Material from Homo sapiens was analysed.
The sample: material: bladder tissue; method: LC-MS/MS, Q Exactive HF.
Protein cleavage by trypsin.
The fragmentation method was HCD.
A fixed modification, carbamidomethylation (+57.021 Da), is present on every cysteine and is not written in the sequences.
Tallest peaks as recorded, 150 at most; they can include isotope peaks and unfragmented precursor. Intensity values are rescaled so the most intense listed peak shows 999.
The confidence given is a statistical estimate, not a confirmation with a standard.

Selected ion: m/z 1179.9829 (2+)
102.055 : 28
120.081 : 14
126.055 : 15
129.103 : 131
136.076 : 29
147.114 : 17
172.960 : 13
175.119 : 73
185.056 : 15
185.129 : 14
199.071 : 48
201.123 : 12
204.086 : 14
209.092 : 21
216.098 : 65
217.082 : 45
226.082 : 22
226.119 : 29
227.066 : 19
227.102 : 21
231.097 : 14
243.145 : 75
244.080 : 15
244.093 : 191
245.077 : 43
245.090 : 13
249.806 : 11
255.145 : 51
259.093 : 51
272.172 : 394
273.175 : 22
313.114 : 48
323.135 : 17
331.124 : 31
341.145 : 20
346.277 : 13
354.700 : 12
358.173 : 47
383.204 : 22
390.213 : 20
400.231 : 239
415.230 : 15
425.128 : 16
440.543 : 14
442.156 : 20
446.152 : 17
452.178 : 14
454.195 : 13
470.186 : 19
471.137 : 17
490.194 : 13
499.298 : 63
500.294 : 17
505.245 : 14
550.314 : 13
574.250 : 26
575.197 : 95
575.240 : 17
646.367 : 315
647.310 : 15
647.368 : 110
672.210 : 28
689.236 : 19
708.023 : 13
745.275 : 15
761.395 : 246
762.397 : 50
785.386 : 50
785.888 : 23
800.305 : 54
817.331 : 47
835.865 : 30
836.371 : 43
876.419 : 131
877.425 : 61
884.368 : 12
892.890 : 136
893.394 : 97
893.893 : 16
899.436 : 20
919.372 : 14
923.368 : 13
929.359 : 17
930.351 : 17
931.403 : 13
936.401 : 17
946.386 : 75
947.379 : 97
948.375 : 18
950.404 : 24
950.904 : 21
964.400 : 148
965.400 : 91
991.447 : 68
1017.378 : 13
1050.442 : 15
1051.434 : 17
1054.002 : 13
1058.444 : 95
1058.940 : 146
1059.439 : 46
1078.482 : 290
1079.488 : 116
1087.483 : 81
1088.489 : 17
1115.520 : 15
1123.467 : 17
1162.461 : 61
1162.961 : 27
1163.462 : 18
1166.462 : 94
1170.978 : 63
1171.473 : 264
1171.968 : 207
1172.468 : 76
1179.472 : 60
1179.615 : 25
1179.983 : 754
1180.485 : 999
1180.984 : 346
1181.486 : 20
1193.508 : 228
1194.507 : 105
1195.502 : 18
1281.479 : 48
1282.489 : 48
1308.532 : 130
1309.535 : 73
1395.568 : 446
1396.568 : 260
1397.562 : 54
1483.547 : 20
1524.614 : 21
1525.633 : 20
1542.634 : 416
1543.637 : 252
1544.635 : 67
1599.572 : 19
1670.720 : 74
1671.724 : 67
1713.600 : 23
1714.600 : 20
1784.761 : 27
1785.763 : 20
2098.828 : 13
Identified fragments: 175.119 -> y1, 272.172 -> y2, 400.231 -> y3, 499.298 -> y4, 646.367 -> y5, 761.395 -> y6, 876.419 -> y7, 991.447 -> y8, 1078.482 -> y9, 1193.508 -> y10, 1308.532 -> y11, 1395.568 -> y12, 1542.634 -> y13, 1670.720 -> y14, 835.865 -> y14²⁺, 1784.761 -> y15, 892.890 -> y15²⁺, 950.404 -> y16²⁺, 1058.444 -> y18²⁺, 244.093 -> b2, 331.124 -> b3, 575.197 -> b5, 689.236 -> b6, 817.331 -> b7, 964.400 -> b8, 1051.434 -> b9, 1166.462 -> b10, 1281.479 -> b11, 1483.547 -> b13, 1713.600 -> b15, 255.145 -> y2-NH3, 383.204 -> y3-NH3, 1524.614 -> y13-H2O, 226.082 -> b2-H2O, 227.066 -> b2-NH3, 313.114 -> b3-H2O, 442.156 -> b4-H2O, 672.210 -> b6-NH3, 800.305 -> b7-NH3, 946.386 -> b8-H2O, 947.379 -> b8-NH3, 216.098 -> a2, 936.401 -> a8, 1170.978 -> prec-H2O²⁺, 1171.473 -> prec-NH3²⁺, 1179.983 -> prec²⁺, 199.071 -> ES-H2O internal, 217.082 -> ES internal, 226.119 -> QP internal, 243.145 -> NK internal, 245.077 -> ED internal, 358.173 -> DNK internal, 390.213 -> NKF internal, 446.152 -> SEDN internal, 102.055 -> immonium E, 120.081 -> immonium F, 273.175 -> y2+i, 647.368 -> y5+i, 762.397 -> y6+i, 836.371 -> y14²⁺+i, 877.425 -> y7+i, 893.394 -> y15²⁺+i, 893.893 -> y15²⁺+2i, 948.375 -> b8-NH3+i, 950.904 -> y16²⁺+i, 965.400 -> b8+i, 1058.940 -> y18²⁺+i, 1059.439 -> y18²⁺+2i, 1079.488 -> y9+i, 1171.968 -> prec-NH3²⁺+i, 1172.468 -> prec-NH3²⁺+2i, 1180.485 -> prec²⁺+i, 1180.984 -> prec²⁺+2i, 1181.486 -> prec²⁺+3i, 1194.507 -> y10+i, 1195.502 -> y10+2i, 1282.489 -> b11+i, 1309.535 -> y11+i, 1396.568 -> y12+i, 1397.562 -> y12+2i, 1543.637 -> y13+i, 1544.635 -> y13+2i, 1671.724 -> y14+i, 1714.600 -> b15+i, 1785.763 -> y15+i
What it could be: {"NESEDNKFSDDSDDDFVQPR": "99%"}
Elemental formula: C96H139N27O43 | Measured neutral mass: 2357.951 Da | Order not fixed by the main ion series: N1-E2